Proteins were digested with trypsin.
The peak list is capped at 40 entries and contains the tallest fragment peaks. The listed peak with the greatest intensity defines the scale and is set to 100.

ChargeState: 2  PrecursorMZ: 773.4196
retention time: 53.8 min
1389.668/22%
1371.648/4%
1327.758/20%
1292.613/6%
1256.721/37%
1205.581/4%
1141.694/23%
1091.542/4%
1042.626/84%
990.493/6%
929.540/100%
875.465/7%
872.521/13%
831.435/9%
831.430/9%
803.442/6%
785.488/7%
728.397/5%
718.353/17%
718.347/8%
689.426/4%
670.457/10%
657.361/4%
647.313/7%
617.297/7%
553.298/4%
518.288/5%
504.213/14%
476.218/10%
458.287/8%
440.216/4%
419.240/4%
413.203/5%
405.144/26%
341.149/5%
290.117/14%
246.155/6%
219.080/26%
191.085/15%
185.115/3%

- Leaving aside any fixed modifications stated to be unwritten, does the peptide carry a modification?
  Yes, this peptide carries oxidation on M1.

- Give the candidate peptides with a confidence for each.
  1) M[+15.9949]AADVLGSDLVLVAR, 99%

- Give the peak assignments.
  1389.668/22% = unassigned
1371.648/4% = unassigned
1327.758/20% = y13
1292.613/6% = unassigned
1256.721/37% = y12
1205.581/4% = unassigned
1141.694/23% = y11
1091.542/4% = unassigned
1042.626/84% = y10
990.493/6% = unassigned
929.540/100% = y9
875.465/7% = unassigned
872.521/13% = y8
831.435/9% = unassigned
831.430/9% = unassigned
803.442/6% = unassigned
785.488/7% = y7
728.397/5% = unassigned
718.353/17% = unassigned
718.347/8% = unassigned
689.426/4% = unassigned
670.457/10% = y6
657.361/4% = unassigned
647.313/7% = unassigned
617.297/7% = b6
553.298/4% = b6-64
518.288/5% = unassigned
504.213/14% = b5
476.218/10% = a5
458.287/8% = unassigned
440.216/4% = b5-64
419.240/4% = unassigned
413.203/5% = unassigned
405.144/26% = b4
341.149/5% = unassigned
290.117/14% = b3
246.155/6% = y2
219.080/26% = b2
191.085/15% = a2
185.115/3% = unassigned
Another precursor seems to contribute: TPVDPHAIVPSNTDFAFSLYK/3 at m/z 773.73, with b4 413.203, b6 647.313, y5 657.361, b7 718.353, y6 728.397, b8 831.435, y7 875.465, y8 990.493, y9 1091.542, y10 1205.581, y11 1292.613, y12 1389.668